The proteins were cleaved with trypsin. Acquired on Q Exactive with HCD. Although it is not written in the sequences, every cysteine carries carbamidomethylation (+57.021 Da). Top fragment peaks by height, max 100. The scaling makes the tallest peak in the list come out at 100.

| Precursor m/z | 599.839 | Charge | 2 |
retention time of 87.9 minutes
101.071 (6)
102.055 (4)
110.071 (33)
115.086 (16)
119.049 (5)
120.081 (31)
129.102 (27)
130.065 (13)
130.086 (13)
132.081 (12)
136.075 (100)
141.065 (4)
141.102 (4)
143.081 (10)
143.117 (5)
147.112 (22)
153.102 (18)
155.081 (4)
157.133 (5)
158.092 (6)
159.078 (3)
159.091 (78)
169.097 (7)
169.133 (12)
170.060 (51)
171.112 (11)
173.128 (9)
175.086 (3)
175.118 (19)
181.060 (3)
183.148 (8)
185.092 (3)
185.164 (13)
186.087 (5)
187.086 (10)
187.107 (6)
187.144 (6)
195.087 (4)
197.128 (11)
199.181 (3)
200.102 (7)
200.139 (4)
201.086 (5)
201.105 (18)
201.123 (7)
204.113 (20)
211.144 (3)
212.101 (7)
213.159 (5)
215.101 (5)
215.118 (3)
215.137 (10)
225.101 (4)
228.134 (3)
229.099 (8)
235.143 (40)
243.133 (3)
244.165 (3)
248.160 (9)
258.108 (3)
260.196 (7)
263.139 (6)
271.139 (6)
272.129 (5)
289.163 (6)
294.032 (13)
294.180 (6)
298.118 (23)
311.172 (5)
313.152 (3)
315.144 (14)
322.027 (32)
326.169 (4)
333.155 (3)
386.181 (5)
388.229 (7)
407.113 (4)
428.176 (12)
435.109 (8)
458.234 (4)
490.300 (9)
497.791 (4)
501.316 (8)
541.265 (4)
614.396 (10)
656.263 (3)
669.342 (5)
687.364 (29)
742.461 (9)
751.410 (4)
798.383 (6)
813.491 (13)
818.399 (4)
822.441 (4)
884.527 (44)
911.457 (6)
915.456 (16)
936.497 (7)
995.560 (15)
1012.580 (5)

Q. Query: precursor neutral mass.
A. The neutral mass is 1197.663 Da, from (m/z − 1.00728) × 2.

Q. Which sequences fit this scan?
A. WQAAQLLVNR 0.99

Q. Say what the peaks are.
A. 101.071 Imm-Q; 158.092 y1-NH3; 159.091 Imm-W; 175.118 y1; 271.139 internal QAA; 289.163 y2; 298.118 b2-NH3; 315.144 b2; 386.181 b3; 388.229 y3; 501.316 y4; 614.396 y5; 742.461 y6; 813.491 y7; 884.527 y8; 995.560 y9-NH3; 1012.580 y9

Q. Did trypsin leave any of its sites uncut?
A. Missed sites: 0.

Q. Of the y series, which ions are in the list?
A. y1, y2, y3, y4, y5, y6, y7, y8 and y9.

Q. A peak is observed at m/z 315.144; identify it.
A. mz=315.144; ion=b2; description=the first 2 residues (WQ), charge 1+